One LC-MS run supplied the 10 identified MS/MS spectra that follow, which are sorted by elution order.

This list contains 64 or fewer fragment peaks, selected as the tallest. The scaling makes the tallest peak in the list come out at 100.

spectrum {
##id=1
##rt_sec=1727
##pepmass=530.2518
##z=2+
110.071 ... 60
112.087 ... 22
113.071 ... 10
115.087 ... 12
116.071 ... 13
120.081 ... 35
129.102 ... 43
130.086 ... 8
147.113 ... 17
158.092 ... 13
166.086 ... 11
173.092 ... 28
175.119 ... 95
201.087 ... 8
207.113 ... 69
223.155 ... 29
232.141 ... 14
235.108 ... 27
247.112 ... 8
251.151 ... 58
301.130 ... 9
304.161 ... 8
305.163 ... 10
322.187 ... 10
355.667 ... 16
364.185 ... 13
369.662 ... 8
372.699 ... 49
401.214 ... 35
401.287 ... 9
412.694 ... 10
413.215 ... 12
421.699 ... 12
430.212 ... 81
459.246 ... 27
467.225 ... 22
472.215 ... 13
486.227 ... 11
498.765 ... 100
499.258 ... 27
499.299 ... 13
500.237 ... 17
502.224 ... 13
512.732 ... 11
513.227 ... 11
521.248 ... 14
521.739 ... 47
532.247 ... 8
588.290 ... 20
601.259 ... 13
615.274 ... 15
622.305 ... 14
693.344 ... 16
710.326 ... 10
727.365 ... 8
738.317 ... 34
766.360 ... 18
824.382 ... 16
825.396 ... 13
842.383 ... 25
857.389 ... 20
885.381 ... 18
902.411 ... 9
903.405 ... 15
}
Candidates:
  AEDREHFR - almost certain
Mods: none | Chemical formula: C44H66N16O15
Matched peaks: H immonium (110.071); R-NH3 immonium (112.087); F immonium (120.081); y1-NH3 (158.092); a2 (173.092); y1 (175.119); b2 (201.087); b5++ (301.130); y2-NH3 (305.163); y2 (322.187); y5-NH3++ (364.185); b6++ (369.662); y5++ (372.699); y6-NH3++ (421.699); y6++ (430.212); y3 (459.246); b4 (472.215); precursor-H2O++ (521.248); precursor-NH3++ (521.739); y4 (588.290); b5 (601.259); a6 (710.326); y5-NH3 (727.365); b6 (738.317); y6-NH3 (842.383); a7 (857.389); b7 (885.381)

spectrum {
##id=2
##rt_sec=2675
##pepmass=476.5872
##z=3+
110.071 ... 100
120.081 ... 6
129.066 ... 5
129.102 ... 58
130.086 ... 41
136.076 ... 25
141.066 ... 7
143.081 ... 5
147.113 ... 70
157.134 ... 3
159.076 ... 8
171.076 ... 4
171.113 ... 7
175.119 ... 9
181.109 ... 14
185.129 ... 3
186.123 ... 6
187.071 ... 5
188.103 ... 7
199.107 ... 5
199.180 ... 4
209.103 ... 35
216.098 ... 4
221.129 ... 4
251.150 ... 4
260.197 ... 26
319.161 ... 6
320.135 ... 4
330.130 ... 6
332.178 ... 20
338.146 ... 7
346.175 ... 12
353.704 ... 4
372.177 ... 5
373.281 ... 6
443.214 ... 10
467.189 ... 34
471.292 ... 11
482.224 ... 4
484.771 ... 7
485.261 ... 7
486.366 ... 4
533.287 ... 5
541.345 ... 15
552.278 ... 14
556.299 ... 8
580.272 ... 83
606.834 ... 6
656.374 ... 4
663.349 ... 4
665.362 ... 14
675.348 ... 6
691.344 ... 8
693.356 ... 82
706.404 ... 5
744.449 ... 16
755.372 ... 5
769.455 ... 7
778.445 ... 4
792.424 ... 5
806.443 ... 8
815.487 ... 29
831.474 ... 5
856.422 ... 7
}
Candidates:
  NTPFHTMKPGLGK - highly likely
Mods: none | Chemical formula: C64H102N18O17S
Matched peaks: H immonium (110.071); F immonium (120.081); y1-H2O (129.102); y1-NH3 (130.086); y1 (147.113); y2-H2O (186.123); a2 (188.103); b2 (216.098); internal TPF (346.175); y5 (471.292); y9++ (484.771); y11++ (606.834); y8 (831.474)
Further peaks fit a co-eluting peptide: HEAELLLK (2+, m/z 476.78): y2 (260.197); b3 (338.146); y3 (373.281); b4 (467.189); y4 (486.366); b5 (580.272); b6 (693.356); b7 (806.443); y7 (815.487)

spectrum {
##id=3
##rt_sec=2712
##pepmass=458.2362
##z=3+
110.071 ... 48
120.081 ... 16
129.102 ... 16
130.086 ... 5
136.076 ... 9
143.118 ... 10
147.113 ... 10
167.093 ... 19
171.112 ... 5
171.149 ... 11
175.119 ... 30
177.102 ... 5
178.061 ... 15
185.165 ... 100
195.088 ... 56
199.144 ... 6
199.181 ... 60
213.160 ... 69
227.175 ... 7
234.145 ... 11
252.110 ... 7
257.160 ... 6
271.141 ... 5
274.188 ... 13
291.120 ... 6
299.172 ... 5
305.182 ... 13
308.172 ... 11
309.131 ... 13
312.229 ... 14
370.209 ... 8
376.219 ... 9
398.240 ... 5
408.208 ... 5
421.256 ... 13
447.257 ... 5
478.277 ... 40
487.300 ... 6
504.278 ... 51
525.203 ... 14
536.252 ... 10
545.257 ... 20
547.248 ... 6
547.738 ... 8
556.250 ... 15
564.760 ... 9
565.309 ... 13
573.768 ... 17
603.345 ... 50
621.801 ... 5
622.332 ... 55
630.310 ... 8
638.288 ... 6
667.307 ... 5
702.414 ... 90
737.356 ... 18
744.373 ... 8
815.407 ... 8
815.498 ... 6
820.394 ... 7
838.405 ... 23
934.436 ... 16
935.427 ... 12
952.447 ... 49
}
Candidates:
  LIGHNTDGSGFVR - almost certain
Mods: none | Chemical formula: C59H93N19O19
Matched peaks: H immonium (110.071); F immonium (120.081); internal IG-CO (143.118); internal GH-CO (167.093); internal IG (171.112); y1 (175.119); internal GH (195.088); a2 (199.181); b2 (227.175); internal HN (252.110); y2-NH3 (257.160); y2 (274.188); internal IGH (308.172); internal GHN (309.131); b4 (421.256); y4 (478.277); y10-H2O++ (536.252); y10++ (545.257); y11-H2O++ (564.760); y5 (565.309); y11++ (573.768); y12-NH3++ (621.801); y6 (622.332); y12++ (630.310); y7 (737.356); y8-H2O (820.394); y8 (838.405); b10-H2O (934.436); b10-NH3 (935.427); b10 (952.447)
Further peaks fit a co-eluting peptide: VIVVGAAASK (2+, m/z 457.79): y1 (147.113); b2 (213.160); y2 (234.145); y3 (305.182); b3 (312.229); y4 (376.219); y5 (447.257); y6 (504.278); y7 (603.345); y8 (702.414); y9 (815.498)

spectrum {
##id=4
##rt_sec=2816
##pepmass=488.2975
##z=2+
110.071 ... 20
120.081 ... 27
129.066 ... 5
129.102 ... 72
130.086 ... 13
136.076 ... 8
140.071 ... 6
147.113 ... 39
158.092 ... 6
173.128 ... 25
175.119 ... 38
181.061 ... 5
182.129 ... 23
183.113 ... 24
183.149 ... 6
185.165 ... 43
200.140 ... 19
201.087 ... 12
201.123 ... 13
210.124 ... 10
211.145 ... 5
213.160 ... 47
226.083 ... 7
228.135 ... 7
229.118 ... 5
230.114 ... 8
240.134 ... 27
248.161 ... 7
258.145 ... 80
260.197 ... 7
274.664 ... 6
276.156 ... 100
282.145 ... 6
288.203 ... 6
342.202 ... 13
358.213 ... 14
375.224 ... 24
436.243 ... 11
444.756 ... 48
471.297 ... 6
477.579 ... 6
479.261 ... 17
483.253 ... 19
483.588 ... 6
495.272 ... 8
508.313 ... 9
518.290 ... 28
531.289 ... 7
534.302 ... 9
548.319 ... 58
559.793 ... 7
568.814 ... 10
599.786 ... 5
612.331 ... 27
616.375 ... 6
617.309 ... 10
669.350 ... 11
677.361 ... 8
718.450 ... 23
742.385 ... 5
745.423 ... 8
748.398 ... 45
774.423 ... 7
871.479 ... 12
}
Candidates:
  KEPIFITK - highly likely
Mods: none | Chemical formula: C47H78N10O12
Matched peaks: F immonium (120.081); y1-H2O (129.102); y1-NH3 (130.086); y1 (147.113); b2-H2O (240.134); y2 (248.161); b2 (258.145); y4 (508.313); y6 (718.450)

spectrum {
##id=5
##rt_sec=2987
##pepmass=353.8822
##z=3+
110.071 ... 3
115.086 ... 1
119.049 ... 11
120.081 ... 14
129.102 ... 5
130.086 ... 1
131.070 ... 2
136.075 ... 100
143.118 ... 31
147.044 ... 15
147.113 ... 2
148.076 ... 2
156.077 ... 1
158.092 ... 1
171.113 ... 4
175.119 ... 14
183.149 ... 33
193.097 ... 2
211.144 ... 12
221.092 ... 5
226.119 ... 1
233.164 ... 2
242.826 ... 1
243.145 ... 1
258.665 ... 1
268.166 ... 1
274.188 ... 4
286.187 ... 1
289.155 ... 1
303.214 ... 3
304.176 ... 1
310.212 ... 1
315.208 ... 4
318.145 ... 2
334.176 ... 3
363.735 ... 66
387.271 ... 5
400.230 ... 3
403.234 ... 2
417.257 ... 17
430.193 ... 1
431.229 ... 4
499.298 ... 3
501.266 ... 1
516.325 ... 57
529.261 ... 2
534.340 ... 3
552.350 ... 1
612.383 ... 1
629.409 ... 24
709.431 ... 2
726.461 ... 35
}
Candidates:
  YGIPIVNKR - almost certain
Mods: none | Chemical formula: C49H82N14O12
Matched peaks: Y immonium (136.075); internal GI-CO (143.118); y1-NH3 (158.092); internal GI (171.113); y1 (175.119); internal IP-CO (183.149); a2 (193.097); internal IP (211.144); b2 (221.092); y6+++ (242.826); internal NK (243.145); y4++ (258.665); internal GIP (268.166); y2-NH3 (286.187); y2 (303.214); internal PIV (310.212); y5++ (315.208); b3 (334.176); y6++ (363.735); y3-NH3 (400.230); a4 (403.234); y3 (417.257); b4 (431.229); y4-NH3 (499.298); y4 (516.325); internal PIVNK (552.350); y5-NH3 (612.383); y5 (629.409); y6-NH3 (709.431); y6 (726.461)
Further peaks fit a co-eluting peptide: KEDGVFIVR (3+, m/z 354.87): y2 (274.188); y3 (387.271); b4 (430.193); b5 (529.261); y4 (534.340)

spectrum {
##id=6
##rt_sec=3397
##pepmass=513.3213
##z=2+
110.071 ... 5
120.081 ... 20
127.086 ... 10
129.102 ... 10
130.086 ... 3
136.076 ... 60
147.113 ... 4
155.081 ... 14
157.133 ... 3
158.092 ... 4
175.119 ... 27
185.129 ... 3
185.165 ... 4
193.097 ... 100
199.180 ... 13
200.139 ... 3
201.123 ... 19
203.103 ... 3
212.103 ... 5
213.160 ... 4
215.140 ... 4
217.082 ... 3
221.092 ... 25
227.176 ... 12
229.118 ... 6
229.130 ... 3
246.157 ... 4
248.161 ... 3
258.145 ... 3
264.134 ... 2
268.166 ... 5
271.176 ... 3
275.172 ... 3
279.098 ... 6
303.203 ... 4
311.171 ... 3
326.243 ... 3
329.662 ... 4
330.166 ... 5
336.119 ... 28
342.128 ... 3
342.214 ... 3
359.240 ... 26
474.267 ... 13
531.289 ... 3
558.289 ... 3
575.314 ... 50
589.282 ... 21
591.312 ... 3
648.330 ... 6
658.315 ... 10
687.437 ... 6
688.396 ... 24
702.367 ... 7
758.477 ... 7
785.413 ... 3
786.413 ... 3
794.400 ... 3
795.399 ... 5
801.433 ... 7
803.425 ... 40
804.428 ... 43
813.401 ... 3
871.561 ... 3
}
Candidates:
  GPLATVLVQK - highly likely
Mods: none | Chemical formula: C47H84N12O13
Matched peaks: a2 (127.086); y1-H2O (129.102); y1-NH3 (130.086); y1 (147.113); b2 (155.081); y2-NH3 (258.145); b3 (268.166); y2 (275.172); y6 (687.437); y7 (758.477); y8 (871.561)
Further peaks fit a co-eluting peptide: LLVLPEDTK (2+, m/z 514.31): b2 (227.176); y2 (248.161); b3 (326.243); y5 (589.282); y6 (702.367); y7 (801.433)

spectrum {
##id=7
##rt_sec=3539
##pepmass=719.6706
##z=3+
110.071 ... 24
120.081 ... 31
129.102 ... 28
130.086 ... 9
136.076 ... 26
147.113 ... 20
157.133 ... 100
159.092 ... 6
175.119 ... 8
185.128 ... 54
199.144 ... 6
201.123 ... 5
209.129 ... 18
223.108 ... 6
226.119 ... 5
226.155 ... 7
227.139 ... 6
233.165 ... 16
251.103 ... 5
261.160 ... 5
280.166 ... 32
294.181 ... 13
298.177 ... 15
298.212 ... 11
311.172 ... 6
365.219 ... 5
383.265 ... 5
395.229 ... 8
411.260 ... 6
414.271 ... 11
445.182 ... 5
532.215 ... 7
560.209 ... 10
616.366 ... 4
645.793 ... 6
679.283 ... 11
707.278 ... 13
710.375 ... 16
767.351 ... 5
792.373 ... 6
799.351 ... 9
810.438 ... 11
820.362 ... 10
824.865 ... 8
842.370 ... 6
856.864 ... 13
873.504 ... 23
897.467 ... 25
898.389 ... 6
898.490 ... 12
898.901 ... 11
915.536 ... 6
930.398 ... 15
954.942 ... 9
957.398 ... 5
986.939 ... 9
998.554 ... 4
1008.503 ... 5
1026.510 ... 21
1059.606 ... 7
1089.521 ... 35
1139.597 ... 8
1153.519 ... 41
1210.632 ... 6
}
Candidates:
  AILFDGSYHPVDSNEM(+15.99)AFK - almost certain
Mods: oxidation on M16 | Chemical formula: C97H141N23O31S
Matched peaks: H immonium (110.071); F immonium (120.081); y1-H2O (129.102); y1-NH3 (130.086); Y immonium (136.076); y1 (147.113); a2 (157.133); b2 (185.128); internal SY-CO (223.108); internal LF-CO (233.165); internal SY (251.103); internal LF (261.160); y2 (294.181); b3 (298.212); y3 (365.219); internal GSYH (445.182); y11++ (645.793); y14-CH4SO++ (767.351); y14++ (799.351); y15-CH4SO++ (824.865); y7 (842.370); y15++ (856.864); y16++ (930.398); y17-CH4SO++ (954.942); y8 (957.398); y17++ (986.939); y10-CH4SO (1089.521); y10 (1153.519)

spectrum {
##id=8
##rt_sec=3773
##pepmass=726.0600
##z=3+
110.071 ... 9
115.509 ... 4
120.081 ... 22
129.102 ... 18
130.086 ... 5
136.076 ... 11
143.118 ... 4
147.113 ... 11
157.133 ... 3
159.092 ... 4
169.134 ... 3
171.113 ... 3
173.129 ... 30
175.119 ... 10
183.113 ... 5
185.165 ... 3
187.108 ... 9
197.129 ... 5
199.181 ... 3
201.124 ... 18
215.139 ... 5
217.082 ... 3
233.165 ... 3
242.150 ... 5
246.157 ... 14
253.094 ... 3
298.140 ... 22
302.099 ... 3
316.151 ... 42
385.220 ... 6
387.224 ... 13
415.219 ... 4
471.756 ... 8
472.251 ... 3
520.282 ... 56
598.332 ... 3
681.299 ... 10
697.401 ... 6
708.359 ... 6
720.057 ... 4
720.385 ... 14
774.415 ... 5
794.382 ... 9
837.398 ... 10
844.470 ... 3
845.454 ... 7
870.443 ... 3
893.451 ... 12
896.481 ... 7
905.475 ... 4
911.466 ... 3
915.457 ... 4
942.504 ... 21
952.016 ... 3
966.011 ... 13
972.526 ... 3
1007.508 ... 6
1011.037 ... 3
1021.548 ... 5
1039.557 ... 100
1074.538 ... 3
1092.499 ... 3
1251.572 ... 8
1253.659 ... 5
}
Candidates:
  RLDNVVFQLGFATSRPEAR - highly likely
Mods: none | Chemical formula: C96H154N30O28
Matched peaks: F immonium (120.081); y1 (175.119); y2 (246.157); b3 (385.220); y4 (472.251); b5 (598.332); b6 (697.401); precursor-H2O+++ (720.057); precursor-NH3+++ (720.385); b7 (844.470); y8-NH3 (870.443); y16++ (896.481); b17++ (966.011); b8 (972.526); y10-NH3 (1074.538)

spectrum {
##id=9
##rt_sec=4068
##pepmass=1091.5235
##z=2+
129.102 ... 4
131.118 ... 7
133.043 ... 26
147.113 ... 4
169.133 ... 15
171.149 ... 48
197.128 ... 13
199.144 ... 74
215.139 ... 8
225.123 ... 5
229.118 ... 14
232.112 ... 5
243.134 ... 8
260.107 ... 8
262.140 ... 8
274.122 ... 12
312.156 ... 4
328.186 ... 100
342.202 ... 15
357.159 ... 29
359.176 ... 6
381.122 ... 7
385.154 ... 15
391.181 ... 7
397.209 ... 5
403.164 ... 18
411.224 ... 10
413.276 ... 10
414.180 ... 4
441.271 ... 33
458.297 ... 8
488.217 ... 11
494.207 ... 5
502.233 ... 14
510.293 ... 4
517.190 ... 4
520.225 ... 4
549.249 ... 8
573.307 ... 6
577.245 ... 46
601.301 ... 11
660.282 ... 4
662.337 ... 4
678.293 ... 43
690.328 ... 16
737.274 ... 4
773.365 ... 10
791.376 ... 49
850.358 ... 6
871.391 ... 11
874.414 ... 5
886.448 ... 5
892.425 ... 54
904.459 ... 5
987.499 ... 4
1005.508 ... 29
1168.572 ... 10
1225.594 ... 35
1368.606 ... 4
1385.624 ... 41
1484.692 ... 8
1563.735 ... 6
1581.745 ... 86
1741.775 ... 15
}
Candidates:
  VVELC(+57.02)PVC(+57.02)GYITLTGEEDK - almost certain
Mods: carbamidomethylation on C5 and carbamidomethylation on C8 | Chemical formula: C94H152N22O33S2
Matched peaks: y1-H2O (129.102); C(cam) immonium (133.043); y1 (147.113); internal PV-CO (169.133); a2 (171.149); internal PV (197.128); b2 (199.144); internal IT (215.139); internal EL-H2O (225.123); internal VE (229.118); internal VC(+57.02)-CO (232.112); internal EL (243.134); internal VC(+57.02) (260.107); y2 (262.140); internal LC(+57.02) (274.122); b3 (328.186); internal VEL (342.202); internal C(+57.02)PV (357.159); internal C(+57.02)GY (381.122); internal ELC(+57.02)-H2O (385.154); y3 (391.181); internal ELC(+57.02) (403.164); a4 (413.276); internal PVC(+57.02)G (414.180); b4 (441.271); internal C(+57.02)GYI (494.207); internal VELC(+57.02) (502.233); internal C(+57.02)PVC(+57.02) (517.190); y4 (520.225); a5 (573.307); y5 (577.245); b5 (601.301); y6-H2O (660.282); y6 (678.293); internal PVC(+57.02)GYI (690.328); y7-H2O (773.365); y7 (791.376); y15++ (871.391); y8-H2O (874.414); y8 (892.425); y9-H2O (987.499); y9 (1005.508); y10 (1168.572); y11 (1225.594); y12-NH3 (1368.606); y12 (1385.624); y13 (1484.692); y14-H2O (1563.735); y14 (1581.745); y15 (1741.775)

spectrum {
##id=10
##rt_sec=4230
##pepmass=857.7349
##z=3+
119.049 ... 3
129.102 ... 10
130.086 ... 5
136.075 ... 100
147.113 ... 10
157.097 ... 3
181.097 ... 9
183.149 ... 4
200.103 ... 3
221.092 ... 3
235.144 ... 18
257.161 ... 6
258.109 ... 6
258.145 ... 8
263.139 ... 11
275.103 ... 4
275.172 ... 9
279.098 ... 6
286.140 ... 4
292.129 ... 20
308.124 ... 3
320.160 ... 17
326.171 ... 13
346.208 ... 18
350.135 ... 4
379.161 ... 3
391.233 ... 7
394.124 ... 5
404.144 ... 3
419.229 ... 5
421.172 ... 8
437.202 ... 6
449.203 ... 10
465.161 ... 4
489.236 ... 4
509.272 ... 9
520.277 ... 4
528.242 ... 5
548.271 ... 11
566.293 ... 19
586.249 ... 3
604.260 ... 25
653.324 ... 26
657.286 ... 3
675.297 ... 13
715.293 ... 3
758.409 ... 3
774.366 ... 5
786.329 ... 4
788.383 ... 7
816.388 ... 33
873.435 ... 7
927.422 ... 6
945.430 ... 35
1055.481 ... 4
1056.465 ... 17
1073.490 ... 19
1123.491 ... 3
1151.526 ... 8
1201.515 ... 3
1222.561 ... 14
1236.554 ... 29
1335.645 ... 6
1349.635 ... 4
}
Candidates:
  VYGVEPLDYDAIYQEYSGYAQK - almost certain
Mods: none | Chemical formula: C119H167N25O39
Matched peaks: y1-H2O (129.102); y1-NH3 (130.086); Y immonium (136.075); y1 (147.113); internal GV (157.097); internal AQ (200.103); internal YG (221.092); a2 (235.144); y2-H2O (257.161); internal QE (258.109); y2-NH3 (258.145); b2 (263.139); y2 (275.172); internal DY (279.098); internal GVE (286.140); internal YQ (292.129); internal YSG (308.124); b3 (320.160); internal VEP (326.171); y3 (346.208); internal YDA (350.135); internal SGYA (379.161); a4 (391.233); internal DYD (394.124); b4 (419.229); internal YQE (421.172); internal YGVE (449.203); internal DYDA (465.161); internal PLDY (489.236); y4 (509.272); a5 (520.277); y9-H2O++ (528.242); b5 (548.271); y5 (566.293); internal PLDYD (604.260); y6 (653.324); internal PLDYDA (675.297); b7 (758.409); y7 (816.388); b8 (873.435); y8-H2O (927.422); y8 (945.430); y9-H2O (1055.481); y9-NH3 (1056.465); y9 (1073.490); b10 (1151.526); b11 (1222.561); y10 (1236.554); b12 (1335.645); y11 (1349.635)

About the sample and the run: The peptides come from proteins digested with trypsin. Tandem mass spectra were obtained on Orbitrap Exploris 480 by means of HCD fragmentation.